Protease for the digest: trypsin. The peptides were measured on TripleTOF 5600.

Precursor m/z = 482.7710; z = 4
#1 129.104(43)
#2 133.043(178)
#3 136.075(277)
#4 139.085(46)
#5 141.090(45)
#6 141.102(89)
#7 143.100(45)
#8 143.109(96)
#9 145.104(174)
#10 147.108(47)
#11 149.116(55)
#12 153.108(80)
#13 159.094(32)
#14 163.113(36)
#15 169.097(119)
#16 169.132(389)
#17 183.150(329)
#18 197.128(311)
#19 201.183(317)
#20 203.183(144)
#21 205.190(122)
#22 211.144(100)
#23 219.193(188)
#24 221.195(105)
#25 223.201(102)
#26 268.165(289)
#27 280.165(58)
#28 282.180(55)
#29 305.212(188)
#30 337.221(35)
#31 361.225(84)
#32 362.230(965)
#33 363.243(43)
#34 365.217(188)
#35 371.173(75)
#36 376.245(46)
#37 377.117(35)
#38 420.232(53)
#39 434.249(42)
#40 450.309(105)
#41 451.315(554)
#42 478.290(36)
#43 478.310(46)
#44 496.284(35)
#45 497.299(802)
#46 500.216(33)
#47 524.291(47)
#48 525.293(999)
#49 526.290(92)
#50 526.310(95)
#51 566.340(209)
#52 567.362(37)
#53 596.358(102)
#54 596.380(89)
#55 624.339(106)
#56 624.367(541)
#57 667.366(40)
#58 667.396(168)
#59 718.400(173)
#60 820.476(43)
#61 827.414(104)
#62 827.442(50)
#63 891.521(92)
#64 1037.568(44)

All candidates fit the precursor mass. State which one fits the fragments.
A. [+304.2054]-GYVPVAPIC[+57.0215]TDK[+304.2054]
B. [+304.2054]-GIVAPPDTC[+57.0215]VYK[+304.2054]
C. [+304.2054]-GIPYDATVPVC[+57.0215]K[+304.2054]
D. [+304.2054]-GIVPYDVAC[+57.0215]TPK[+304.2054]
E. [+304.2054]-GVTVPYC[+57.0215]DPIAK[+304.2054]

The answer is A.

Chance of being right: 99%
Peak identities:
imm(C(cam)) 133.043
imm(Y) 136.075
AP-CO internal 141.102
AP internal 169.097
VP-CO internal 169.132
PI-CO internal 183.150
VP internal 197.128
PI internal 211.144
PVA internal 268.165
API internal 282.180
whole tag 305.212
b1 362.230
PVAP internal 365.217
PIC[+57.0215] internal 371.173
y1 451.315
a2 497.299
b2 525.293
y2 566.340
a3 596.380
b3 624.367
y3 667.396
b5 820.476
y4 827.414
b6 891.521
y6 1037.568